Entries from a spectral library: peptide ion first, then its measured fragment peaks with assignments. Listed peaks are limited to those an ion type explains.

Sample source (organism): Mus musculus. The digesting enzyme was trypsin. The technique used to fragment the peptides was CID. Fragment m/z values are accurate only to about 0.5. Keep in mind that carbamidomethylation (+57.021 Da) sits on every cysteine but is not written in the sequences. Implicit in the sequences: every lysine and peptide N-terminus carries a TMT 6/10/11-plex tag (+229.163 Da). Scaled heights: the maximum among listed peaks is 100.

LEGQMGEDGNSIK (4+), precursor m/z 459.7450
288.7(5%) [y3++]
376.2(100%) [y1]
377.2(12%) [y1 isotope]
431.7(6%) [y6++]
487.6(95%) [b7++]
489.1(9%) [y2]
496.2(6%) [y7++]
524.8(36%) [y8++]
576.3(6%) [y3]
590.3(21%) [y9++]
630.9(5%) [b10++]
657.1(27%) [b4]
658.2(6%) [b4 isotope]
665.2(13%) [b11-H2O++]
674.4(46%) [b11++]
Estimated probability: 99%

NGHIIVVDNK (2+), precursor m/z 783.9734
344.2(6%) [b1]
376.3(10%) [y1]
401.3(6%) [b2]
473.3(7%) [y2-NH3]
490.3(95%) [y2]
491.3(6%) [y2 isotope]
510.3(8%) [a3]
538.3(23%) [b3]
605.2(21%) [y3]
623.5(6%) [a4]
651.3(38%) [b4]
704.7(41%) [y4]
764.2(36%) [b5]
775.2(100%) [p-H2O++]
803.3(29%) [y5]
863.4(23%) [b6]
916.4(39%) [y6]
962.6(24%) [b7]
1029.6(22%) [y7]
1077.6(90%) [b8]
1166.5(7%) [y8]
1191.5(6%) [b9]
1223.7(8%) [y9]
Estimated probability: 99%

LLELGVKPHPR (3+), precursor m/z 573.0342
272.2(12%) [y2]
343.3(16%) [b1]
456.3(10%) [b2]
506.3(34%) [y4]
507.3(10%) [y4 isotope]
585.4(64%) [b3]
606.6(100%) [b7++]
631.6(15%) [y9++]
688.1(49%) [y10++]
723.7(80%) [b9++]
771.9(20%) [b10++]
Estimated probability: 99%

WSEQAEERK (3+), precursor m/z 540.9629
266.6(16%) [y2++]
331.2(100%) [y3++]
376.2(19%) [y1]
416.2(10%) [b5++ or b1]
495.2(38%) [y6++]
503.1(8%) [b2]
514.3(9%) [y2-H2O]
515.1(14%) [y2-NH3]
532.0(47%) [y2]
534.9(34%) [p-H2O+++]
603.3(19%) [y8++]
623.2(8%) [b8++]
632.2(80%) [b3]
760.1(10%) [b4]
960.1(28%) [b6]
961.1(10%) [b6 isotope]
Estimated probability: 99%

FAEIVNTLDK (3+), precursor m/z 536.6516
353.3(2%) [y4++]
376.2(8%) [y1]
395.2(3%) [b5++]
410.3(6%) [y5++]
491.2(50%) [y2]
492.3(9%) [y2 isotope]
493.7(5%) [b7-H2O++]
502.8(26%) [b7++]
530.6(100%) [p-H2O+++]
550.3(46%) [b8-H2O++]
559.3(61%) [b8++]
604.2(6%) [y3]
690.2(2%) [b4]
789.2(4%) [b5]
Estimated probability: 99%